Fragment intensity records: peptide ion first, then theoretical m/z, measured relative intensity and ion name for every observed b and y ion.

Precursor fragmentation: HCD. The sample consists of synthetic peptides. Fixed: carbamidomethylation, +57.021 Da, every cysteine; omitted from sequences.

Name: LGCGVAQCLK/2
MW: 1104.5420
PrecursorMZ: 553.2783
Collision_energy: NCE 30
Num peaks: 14
147.11 523 y1
171.11 232 b2
260.20 71 y2
331.14 248 b3
388.16 103 b4
420.23 197 y3
468.23 611 y8^2
487.23 111 b5
548.29 228 y4
619.32 999 y5
718.39 244 y6
775.41 977 y7
935.44 179 y8
992.47 549 y9

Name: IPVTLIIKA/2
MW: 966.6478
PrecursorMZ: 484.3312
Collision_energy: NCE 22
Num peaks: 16
211.14 80 b2
218.15 42 y2
310.21 31 b3
331.23 17 y3
379.26 8 y7^2
411.26 17 b4
427.79 999 y8^2
439.81 34 b8^2
444.32 19 y4
524.34 35 b5
557.40 27 y5
637.43 84 b6
658.45 95 y6
750.51 81 b7
757.52 150 y7
854.57 188 y8

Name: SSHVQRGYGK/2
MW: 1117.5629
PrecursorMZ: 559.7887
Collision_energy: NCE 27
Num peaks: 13
147.11 153 y1
204.13 191 y2
312.13 356 b3
411.20 125 b4
424.22 99 y4
458.23 137 b8^2
472.76 999 y8^2
486.74 163 b9^2
516.27 199 y9^2
708.38 382 y6
807.45 385 y7
915.44 193 b8
972.46 164 b9

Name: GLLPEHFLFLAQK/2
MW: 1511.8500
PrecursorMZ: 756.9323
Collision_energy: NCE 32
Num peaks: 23
147.11 466 y1
171.11 419 b2
275.17 223 y2
284.20 193 b3
346.21 390 y3
459.29 210 y4
502.29 314 y8^2
566.81 87 y9^2
606.36 357 y5
615.34 999 y10^2
647.35 110 b6
671.88 180 y11^2
719.45 282 y6
794.42 136 b7
866.51 279 y7
907.50 127 b8
1003.57 289 y8
1054.57 277 b9
1132.61 99 y9
1167.66 172 b10
1229.67 729 y10
1238.69 156 b11
1366.75 111 b12

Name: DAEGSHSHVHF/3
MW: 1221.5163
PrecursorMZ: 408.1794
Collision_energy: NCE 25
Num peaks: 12
166.09 158 y1
187.07 410 b2
303.15 274 y2
316.11 45 b3
382.19 108 y6^2
402.21 74 y3
425.70 61 y7^2
454.21 863 y8^2
518.73 999 y9^2
539.27 75 y4
554.25 170 y10^2
626.30 126 y5

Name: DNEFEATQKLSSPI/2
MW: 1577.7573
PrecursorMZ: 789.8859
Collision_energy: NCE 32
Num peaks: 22
132.10 8 y1
229.15 999 y2
230.08 234 b2
316.19 127 y3
359.12 274 b3
403.22 6 y4
506.19 48 b4
516.30 6 y5
635.23 39 b5
644.40 61 y6
706.27 30 b6
772.46 21 y7
807.32 22 b7
873.50 45 y8
935.37 12 b8
944.54 53 y9
1063.47 7 b9
1073.58 35 y10
1176.55 40 b10
1220.65 20 y11
1263.59 20 b11
1350.62 10 b12

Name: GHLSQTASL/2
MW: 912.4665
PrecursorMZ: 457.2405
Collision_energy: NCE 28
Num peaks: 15
110.07 10 Imm-H
132.10 464 y1
195.09 190 b2
219.13 999 y2
262.13 15 b5^2
308.17 181 b3
312.66 62 b6^2
348.18 43 b7^2
391.69 86 b8^2
395.20 79 b4
523.26 160 b5
606.31 304 y6
624.31 311 b6
695.35 487 b7
782.38 251 b8

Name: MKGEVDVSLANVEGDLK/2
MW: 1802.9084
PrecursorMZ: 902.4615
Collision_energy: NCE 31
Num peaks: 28
147.11 166 y1
260.14 397 b2
260.20 403 y2
317.16 87 b3
375.22 32 y3
432.25 293 y4
446.21 244 b4
545.28 321 b5
561.29 287 y5
572.79 57 b11^2
660.30 278 b6
759.37 351 b7
772.87 58 b15^2
774.40 267 y7
836.94 455 y16^2
845.44 503 y8
846.40 134 b8
958.52 267 y9
959.49 145 b9
1030.52 125 b10
1045.55 999 y10
1144.62 526 y11
1243.64 76 b12
1259.65 742 y12
1358.72 441 y13
1372.68 68 b13
1487.76 77 y14
1544.78 821 y15

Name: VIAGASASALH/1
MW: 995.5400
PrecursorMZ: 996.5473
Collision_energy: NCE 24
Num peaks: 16
156.08 144 y1
269.16 138 y2
340.20 154 y3
412.26 61 b5
427.23 347 y4
498.27 144 y5
499.29 70 b6
570.32 159 b7
585.30 225 y6
656.34 75 y7
657.36 180 b8
713.36 227 y8
728.39 731 b9
784.39 311 y9
841.48 999 b10
897.48 26 y10

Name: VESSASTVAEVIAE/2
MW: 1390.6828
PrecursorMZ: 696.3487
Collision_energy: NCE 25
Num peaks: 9
148.06 773 y1
219.10 999 y2
229.12 188 b2
316.15 84 b3
332.18 182 y3
431.25 96 y4
631.33 225 y6
961.45 233 b10
1060.52 273 b11

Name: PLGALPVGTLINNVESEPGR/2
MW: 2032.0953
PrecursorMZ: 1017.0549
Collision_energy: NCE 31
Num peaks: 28
175.12 57 y1
211.14 141 b2
268.17 273 b3
329.19 259 y3
339.20 999 b4
452.29 454 b5
458.24 29 y4
545.27 95 y5
549.34 60 b6
648.41 49 b7
674.31 80 y6
705.43 17 b8
773.38 34 y7
791.42 168 y15^2
806.48 12 b9
847.96 38 y16^2
887.42 39 y8
919.56 20 b10
1001.46 135 y9
1032.65 14 b11
1114.55 90 y10
1227.63 60 y11
1328.68 56 y12
1385.70 195 y13
1484.77 49 y14
1581.82 790 y15
1694.91 38 y16
1822.97 15 y18

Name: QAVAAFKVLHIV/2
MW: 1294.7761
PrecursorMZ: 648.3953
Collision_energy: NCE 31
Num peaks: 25
200.10 999 b2
231.17 394 y2
299.17 817 b3
368.23 491 y3
370.21 115 b4
428.28 21 y7^2
441.25 81 b5
463.79 59 y8^2
481.31 199 y4
499.31 110 y9^2
533.31 191 b10^2
548.85 144 y10^2
580.38 163 y5
584.37 83 y11^2
588.31 58 b6
589.86 121 b11^2
708.48 199 y6
815.48 65 b8
855.55 386 y7
926.58 304 y8
928.56 162 b9
997.62 477 y9
1065.62 61 b10
1096.69 267 y10
1167.72 70 y11

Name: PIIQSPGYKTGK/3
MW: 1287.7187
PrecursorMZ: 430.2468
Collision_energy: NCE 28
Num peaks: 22
147.11 83 y1
204.13 74 y2
211.14 648 b2
217.14 16 y4^2
298.67 39 y5^2
305.18 236 y3
324.23 204 b3
375.71 564 y7^2
419.23 192 y8^2
433.28 170 y4
452.29 246 b4
483.26 194 y9^2
539.32 242 b5
539.80 659 y10^2
571.81 15 b11^2
596.34 419 y5
653.36 486 y6
693.39 52 b7
750.41 999 y7
837.45 868 y8
856.46 14 b8
965.51 148 y9